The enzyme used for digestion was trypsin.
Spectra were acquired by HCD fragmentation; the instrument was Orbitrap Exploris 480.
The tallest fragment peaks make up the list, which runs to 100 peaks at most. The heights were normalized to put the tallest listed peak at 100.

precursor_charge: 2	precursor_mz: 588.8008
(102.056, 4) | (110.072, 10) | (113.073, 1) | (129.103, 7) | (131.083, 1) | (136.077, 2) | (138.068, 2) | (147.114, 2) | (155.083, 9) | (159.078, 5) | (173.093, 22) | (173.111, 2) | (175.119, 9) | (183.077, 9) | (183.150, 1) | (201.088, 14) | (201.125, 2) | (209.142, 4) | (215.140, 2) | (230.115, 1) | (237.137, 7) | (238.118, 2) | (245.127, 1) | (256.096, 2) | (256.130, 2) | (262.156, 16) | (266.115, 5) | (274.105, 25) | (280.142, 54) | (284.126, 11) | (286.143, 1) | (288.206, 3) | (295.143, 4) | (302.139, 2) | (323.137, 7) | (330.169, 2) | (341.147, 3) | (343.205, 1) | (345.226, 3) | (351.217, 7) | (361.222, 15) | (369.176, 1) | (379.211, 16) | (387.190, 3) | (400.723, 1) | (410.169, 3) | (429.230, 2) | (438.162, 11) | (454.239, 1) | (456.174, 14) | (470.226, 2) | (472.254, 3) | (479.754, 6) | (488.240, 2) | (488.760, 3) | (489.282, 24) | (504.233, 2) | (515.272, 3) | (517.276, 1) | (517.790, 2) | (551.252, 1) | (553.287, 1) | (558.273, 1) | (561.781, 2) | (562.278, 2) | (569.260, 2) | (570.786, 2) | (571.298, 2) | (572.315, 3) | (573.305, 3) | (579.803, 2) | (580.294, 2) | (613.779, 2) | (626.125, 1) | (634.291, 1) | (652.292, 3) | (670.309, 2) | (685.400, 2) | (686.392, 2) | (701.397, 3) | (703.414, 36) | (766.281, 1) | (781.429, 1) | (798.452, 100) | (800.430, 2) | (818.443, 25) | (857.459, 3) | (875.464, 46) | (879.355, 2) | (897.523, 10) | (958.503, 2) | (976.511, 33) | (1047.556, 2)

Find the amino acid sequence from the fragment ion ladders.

For precursor m/z 588.8008 and charge 2+: neutral mass 1175.587 Da.

We read the y series from the C-terminus, starting from water plus a proton (19.018):
y1 175.119: +156.101 = R
y2 262.156: +87.037 = S
y3 361.222: +99.066 = V
y4 489.282: +128.060 = Q
y6 703.414: +214.132 = perhaps L/I + T (order unknown)
y7 818.443: +115.029 = D
y8 875.464: +57.021 = G
y9 976.511: +101.047 = T
y10 1047.556: +71.045 = A
Intact peptide (MH+) less the final y ion: 129.04 = E

b series, read from the N-terminus, beginning at a proton (1.007):
b2 201.088: +200.081 = perhaps A + E, or C + P (order unknown)
b3 302.139: +101.051 = T

Sequence with mass gaps: EATGD[214.132 Da]QVSR.

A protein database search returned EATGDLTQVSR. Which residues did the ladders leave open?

- LT: calculated 214.132, observed 214.132
Its calculated mass is 1175.578 Da, and the precursor gives 1175.587.

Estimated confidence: 99%
Labelled peaks: a_1 102.056, TG-CO internal 131.083, TG internal 159.078, a_2 173.093, y_1 175.119, b_2-H2O 183.077, b_2 201.088, LT internal 215.140, TQ internal 230.115, y_2-NH3 245.127, TGD-H2O internal 256.096, y_2 262.156, TGD internal 274.105, b_3-H2O 284.126, GDL internal 286.143, b_3 302.139, DLT internal 330.169, b_4-H2O 341.147, y_3 361.222, TGDL internal 387.190, y_7-H2O(2+) 400.723, y_8-H2O(2+) 429.230, b_5-H2O 456.174, y_4-NH3 472.254, y_9-H2O(2+) 479.754, y_9(2+) 488.760, y_4 489.282, y_10-H2O(2+) 515.272, b_6-H2O 569.260, y_5-H2O 572.315, y_5-NH3 573.305, b_7-H2O 670.309, y_6-H2O 685.400, y_6-NH3 686.392, y_6 703.414, y_7-H2O 800.430, y_7 818.443, y_8-H2O 857.459, y_8 875.464, y_9-H2O 958.503, y_9 976.511, y_10 1047.556
Probably co-isolated: AAHVPLAGDAVR (2+, m/z 588.83): b_3 280.142, y_3 345.226, b_4 379.211, y_5 517.276, y_7 701.397, y_8 798.452, y_9 897.523